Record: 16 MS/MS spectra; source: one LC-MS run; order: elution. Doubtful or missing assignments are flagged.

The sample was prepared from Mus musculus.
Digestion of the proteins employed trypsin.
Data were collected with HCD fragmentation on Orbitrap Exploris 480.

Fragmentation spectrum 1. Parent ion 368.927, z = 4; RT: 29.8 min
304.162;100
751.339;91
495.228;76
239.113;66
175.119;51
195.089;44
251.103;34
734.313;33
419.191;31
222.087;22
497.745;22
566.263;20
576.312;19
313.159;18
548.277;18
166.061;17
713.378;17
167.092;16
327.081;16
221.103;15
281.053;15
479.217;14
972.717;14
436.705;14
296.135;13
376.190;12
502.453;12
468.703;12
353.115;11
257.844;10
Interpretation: VDYTSGHHSISNR
Confidence: high, 99%
Calculated mass: 1471.6804 Da
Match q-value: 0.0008
From protein: Arylsulfatase K (Arsk, Q9D2L1)
Residues: 129-141
Interpreted peaks:
175.119,y1
376.190,y3
576.312,y5
713.378,y6
497.745,y9++
548.277,y10++
479.217,b4

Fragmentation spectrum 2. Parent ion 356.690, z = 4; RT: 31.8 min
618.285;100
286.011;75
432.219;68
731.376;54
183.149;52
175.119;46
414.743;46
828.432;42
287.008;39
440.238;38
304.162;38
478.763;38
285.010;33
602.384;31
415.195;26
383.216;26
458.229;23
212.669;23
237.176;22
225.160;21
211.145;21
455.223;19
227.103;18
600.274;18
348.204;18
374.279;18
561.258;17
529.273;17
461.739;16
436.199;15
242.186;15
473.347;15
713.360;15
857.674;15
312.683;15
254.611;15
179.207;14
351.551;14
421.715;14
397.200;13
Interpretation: TRAEAEAAAIHGAR
Confidence: fairly high, 90%
Close rivals: RVRPPQEEQER (very low, 5%)
Another sequence also explains some of the peaks.
Calculated mass: 1422.7328 Da
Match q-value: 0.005
From protein: RNA-binding protein 26 (Rbm26, Q6NZN0)
Residues: 939-952
Interpreted peaks under the best match:
175.119,y1
440.238,y4
312.683,y6++
348.204,y7++
529.273,b5

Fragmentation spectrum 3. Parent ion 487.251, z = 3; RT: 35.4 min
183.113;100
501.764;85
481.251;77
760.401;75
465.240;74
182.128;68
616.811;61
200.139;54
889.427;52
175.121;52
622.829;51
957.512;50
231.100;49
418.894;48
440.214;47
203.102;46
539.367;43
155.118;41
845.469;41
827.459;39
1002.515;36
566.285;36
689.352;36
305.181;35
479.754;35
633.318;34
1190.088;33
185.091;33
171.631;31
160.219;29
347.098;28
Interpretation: QVTELEAEREQK
Confidence: high, 99%
Calculated mass: 1458.7314 Da
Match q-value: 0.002
From protein: TNFAIP3-interacting protein 1 (Tnip1, Q9WUU8)
Residues: 361-372
Interpreted peaks:
689.352,y5
760.401,y6
889.427,y7
1002.515,y8
501.764,y8++
566.285,y9++
616.811,y10++
440.214,b4-H2O
200.139,a2
481.251,parent-H2O+++

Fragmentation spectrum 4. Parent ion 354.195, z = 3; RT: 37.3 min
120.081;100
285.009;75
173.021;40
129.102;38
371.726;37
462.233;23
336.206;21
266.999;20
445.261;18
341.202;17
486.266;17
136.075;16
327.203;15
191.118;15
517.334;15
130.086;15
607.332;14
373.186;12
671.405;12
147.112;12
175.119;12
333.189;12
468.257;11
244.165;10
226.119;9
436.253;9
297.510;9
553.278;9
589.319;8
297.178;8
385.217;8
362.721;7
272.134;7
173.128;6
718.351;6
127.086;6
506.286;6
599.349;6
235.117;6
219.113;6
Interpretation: RDITLEASR
Confidence: fairly high, 90%
Calculated mass: 1059.5673 Da
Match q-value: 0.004
From protein: Serine/threonine-protein phosphatase 2A 55 kDa regulatory subunit B alpha isoform (Ppp2r2a, Q6P1F6)
Residues: 375-383
Interpreted peaks:
175.119,y1
333.189,y3
462.233,y4
272.134,b2
385.217,b3
486.266,b4
599.349,b5
468.257,b4-H2O

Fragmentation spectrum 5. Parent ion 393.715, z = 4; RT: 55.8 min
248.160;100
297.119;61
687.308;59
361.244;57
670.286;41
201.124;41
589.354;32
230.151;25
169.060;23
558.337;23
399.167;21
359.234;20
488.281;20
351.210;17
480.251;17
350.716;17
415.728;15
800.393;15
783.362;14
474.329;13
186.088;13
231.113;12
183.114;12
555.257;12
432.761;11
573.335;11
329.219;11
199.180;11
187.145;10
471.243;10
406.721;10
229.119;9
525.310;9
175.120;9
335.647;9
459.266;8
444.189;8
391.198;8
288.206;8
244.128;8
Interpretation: LKEELEEARDIAR
Confidence: fairly high, 90%
Calculated mass: 1570.8315 Da
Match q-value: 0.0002
From protein: Eukaryotic translation initiation factor 4 gamma 1 (Eif4g1, Q6NZJ6)
Residues: 884-896
Interpreted peaks:
175.120,y1
359.234,y3
351.210,y6++
415.728,y7++
480.251,y8++
406.721,y7-H2O++
471.243,y8-H2O++

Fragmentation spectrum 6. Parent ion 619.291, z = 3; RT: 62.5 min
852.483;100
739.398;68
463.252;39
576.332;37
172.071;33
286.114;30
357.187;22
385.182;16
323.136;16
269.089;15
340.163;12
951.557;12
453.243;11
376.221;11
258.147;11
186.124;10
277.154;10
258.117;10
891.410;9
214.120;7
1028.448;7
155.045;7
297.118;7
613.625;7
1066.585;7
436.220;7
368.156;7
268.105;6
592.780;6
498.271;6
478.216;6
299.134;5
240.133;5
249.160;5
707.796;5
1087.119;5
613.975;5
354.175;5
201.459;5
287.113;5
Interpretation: QGAGLNMGVHNALDSDEK
Confidence: low, 60%
Interpreted peaks:
478.216,y4
891.410,y8
1028.448,y9
592.780,y11++
258.147,y2-H2O
297.118,b4-NH3
613.625,parent-NH3+++
Probably co-isolated: GNNVLYISTQK, 2+, precursor 618.83. Ions: b2 172.071, b3 286.114, y3 376.221, b4 385.182, y4 463.252, y5 576.332, y6 739.398, y7 852.483, y8 951.557

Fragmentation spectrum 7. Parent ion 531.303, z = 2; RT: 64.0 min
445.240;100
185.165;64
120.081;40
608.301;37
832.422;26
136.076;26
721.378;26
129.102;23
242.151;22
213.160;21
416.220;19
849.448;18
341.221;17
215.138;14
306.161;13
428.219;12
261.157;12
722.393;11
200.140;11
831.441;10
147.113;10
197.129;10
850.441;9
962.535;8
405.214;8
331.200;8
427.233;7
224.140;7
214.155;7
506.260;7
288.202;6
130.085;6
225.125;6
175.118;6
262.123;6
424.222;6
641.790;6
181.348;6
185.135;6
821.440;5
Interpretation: VLQLYPSNK
Confidence: high, 99%
Calculated mass: 1060.5917 Da
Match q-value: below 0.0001
From protein: Peptidyl-prolyl cis-trans isomerase FKBP4 (Fkbp4, P30416)
Residues: 379-387
Interpreted peaks:
147.113,y1
261.157,y2
445.240,y4
608.301,y5
721.378,y6
849.448,y7
962.535,y8
213.160,b2
341.221,b3
129.102,y1-H2O
130.085,y1-NH3
427.233,y4-H2O
428.219,y4-NH3
831.441,y7-H2O
832.422,y7-NH3
416.220,y7-H2O++
185.165,a2
214.155,internal LQ-CO
242.151,internal LQ
405.214,internal QLY
136.076,immonium Y

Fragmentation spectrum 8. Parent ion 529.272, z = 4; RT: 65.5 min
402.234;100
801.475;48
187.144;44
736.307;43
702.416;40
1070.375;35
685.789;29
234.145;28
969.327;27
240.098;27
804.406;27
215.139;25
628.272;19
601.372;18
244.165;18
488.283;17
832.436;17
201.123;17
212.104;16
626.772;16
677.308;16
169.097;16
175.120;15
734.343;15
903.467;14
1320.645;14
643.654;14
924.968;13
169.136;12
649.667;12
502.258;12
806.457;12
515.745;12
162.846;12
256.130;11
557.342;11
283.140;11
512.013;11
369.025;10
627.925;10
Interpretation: APPNATLEHFYQTSGKQPK
Confidence: fairly high, 90%
Calculated mass: 2113.0593 Da
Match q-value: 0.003
From protein: Ceramide synthase 2 (Cers2, Q924Z4)
Residues: 78-96
Interpreted peaks:
244.165,y2
557.342,y5
832.436,y14++
924.968,y16++
169.097,b2

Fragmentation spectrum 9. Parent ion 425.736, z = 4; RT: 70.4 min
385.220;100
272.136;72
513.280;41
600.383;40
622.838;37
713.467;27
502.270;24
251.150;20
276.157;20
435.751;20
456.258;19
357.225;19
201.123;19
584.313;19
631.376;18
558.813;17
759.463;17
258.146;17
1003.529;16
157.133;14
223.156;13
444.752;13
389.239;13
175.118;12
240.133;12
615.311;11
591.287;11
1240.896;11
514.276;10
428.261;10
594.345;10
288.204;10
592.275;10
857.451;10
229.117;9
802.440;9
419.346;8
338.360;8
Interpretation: RDLAGALDEKELIEK
Confidence: high, 99%
Calculated mass: 1698.9152 Da
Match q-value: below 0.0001
From protein: ADP-ribosylation factor-like protein 8A (Arl8a, Q8VEH3)
Residues: 132-146
Interpreted peaks:
276.157,y2
389.239,y3
631.376,y5
759.463,y6
444.752,y7++
1003.529,y8
502.270,y8++
558.813,y9++
622.838,y11++
272.136,b2
385.220,b3
456.258,b4
513.280,b5
584.313,b6
258.146,y2-H2O
435.751,y7-H2O++
591.287,b11-NH3++
357.225,a3
428.261,a4
201.123,internal DL-CO
229.117,internal DL

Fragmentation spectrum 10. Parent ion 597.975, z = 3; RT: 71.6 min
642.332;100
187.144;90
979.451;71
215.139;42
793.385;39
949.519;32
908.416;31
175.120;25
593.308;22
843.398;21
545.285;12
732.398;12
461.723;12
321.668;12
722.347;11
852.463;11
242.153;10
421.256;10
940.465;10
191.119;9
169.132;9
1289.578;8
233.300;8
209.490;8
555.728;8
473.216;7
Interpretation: AGLTFSHEPPLPQNQR
Confidence: fairly high, 90%
Calculated mass: 1790.9064 Da
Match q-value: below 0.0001
From protein: Protein MON2 homolog (Mon2, Q80TL7)
Residues: 843-858
Interpreted peaks:
175.120,y1
545.285,y4
642.332,y5
321.668,y5++
852.463,y7
949.519,y8
242.153,b3
843.398,b8
940.465,b9
461.723,b9-H2O++
473.216,internal TFSH
Probably co-isolated: TLADAEGDVFR, 2+, precursor 597.29. Ions: b2 215.139, y3 421.256, y5 593.308, y6 722.347, y7 793.385, y8 908.416, y9 979.451

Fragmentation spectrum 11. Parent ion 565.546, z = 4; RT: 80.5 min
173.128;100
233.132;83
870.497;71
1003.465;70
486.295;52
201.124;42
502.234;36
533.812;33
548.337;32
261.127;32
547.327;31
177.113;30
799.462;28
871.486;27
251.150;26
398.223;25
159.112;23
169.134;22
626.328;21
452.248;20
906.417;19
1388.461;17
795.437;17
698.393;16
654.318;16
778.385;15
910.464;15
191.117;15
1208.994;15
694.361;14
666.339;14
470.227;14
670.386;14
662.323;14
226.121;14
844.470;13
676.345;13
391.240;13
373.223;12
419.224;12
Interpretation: SLVSVTKEGLELPEDEEEKK
Confidence: fairly high, 90%
Calculated mass: 2258.1529 Da
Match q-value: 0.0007
From protein: Heat shock protein HSP 90-beta (Hsp90ab1, P11499)
Residues: 532-551
Interpreted peaks:
662.323,y5
906.417,y7
1003.465,y8
502.234,y8++
201.124,b2
486.295,b5
844.470,b8
173.128,a2

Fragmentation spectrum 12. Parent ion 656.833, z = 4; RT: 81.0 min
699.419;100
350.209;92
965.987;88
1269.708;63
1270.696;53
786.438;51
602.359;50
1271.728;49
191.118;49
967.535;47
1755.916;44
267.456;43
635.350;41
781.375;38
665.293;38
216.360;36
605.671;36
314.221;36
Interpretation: IGAQMGHPGSPNAHPVTWSPGGIISR
Confidence: low, 60%
Interpreted peaks:
602.359,y6
699.419,y7
350.209,y7++
786.438,y8
1269.708,y12
635.350,y12++

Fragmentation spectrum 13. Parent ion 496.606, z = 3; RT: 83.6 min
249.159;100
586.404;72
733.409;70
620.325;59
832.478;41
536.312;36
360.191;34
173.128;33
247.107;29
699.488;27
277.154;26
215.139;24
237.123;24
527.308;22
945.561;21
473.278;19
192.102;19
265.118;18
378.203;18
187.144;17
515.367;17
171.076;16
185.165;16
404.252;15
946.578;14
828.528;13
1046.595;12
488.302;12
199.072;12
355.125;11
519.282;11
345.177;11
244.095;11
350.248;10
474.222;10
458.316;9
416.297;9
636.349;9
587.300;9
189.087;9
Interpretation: ESSIENEIAVLRK
Confidence: high, 99%
Calculated mass: 1486.7991 Da
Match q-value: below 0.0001
From protein: Calcium/calmodulin-dependent protein kinase type 1D (Camk1d, Q8BW96)
Residues: 63-75
Interpreted peaks:
416.297,y3
515.367,y4
586.404,y5
699.488,y6
350.248,y6++
828.528,y7
536.312,y9++
527.308,y9-H2O++
199.072,b2-H2O
189.087,a2

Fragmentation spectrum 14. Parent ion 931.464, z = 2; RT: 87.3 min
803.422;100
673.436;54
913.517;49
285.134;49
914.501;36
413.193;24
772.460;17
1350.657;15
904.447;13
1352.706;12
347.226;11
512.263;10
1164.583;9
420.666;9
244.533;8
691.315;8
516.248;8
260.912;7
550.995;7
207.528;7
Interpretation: FHQVWYDNPQSISLK
Confidence: fairly high, 90%
Calculated mass: 1860.9159 Da
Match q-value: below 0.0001
From protein: Di-N-acetylchitobiase (Ctbs, Q8R242)
Residues: 309-323
Interpreted peaks:
347.226,y3
772.460,y7
1164.583,y10
1350.657,y11
285.134,b2
413.193,b3
512.263,b4

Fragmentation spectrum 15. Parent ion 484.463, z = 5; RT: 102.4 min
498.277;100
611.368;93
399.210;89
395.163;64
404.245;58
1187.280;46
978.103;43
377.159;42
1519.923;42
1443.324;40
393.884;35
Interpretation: HEQISDLDRLKDLPFIVSHR
Confidence: low, 60%
Interpreted peaks:
399.210,y3
498.277,y4
611.368,y5
395.163,b3
377.159,b3-H2O

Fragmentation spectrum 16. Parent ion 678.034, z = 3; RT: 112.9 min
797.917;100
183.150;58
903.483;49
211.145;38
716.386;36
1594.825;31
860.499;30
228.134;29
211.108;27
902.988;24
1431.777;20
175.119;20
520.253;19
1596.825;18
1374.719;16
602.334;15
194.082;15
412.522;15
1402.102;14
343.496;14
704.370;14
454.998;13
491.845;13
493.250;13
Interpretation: VQPIYGGTNEIMKELIAR
Confidence: fairly high, 90%
Calculated mass: 2031.0823 Da
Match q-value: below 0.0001
From protein: Long-chain specific acyl-CoA dehydrogenase, mitochondrial (Acadl, P51174)
Residues: 407-424
Interpreted peaks:
175.119,y1
860.499,y7
1374.719,y12
1431.777,y13
716.386,y13++
1594.825,y14
797.917,y14++
902.988,y16++
228.134,b2
211.108,b2-NH3
183.150,internal PI-CO
211.145,internal PI
903.483,y16++ isotope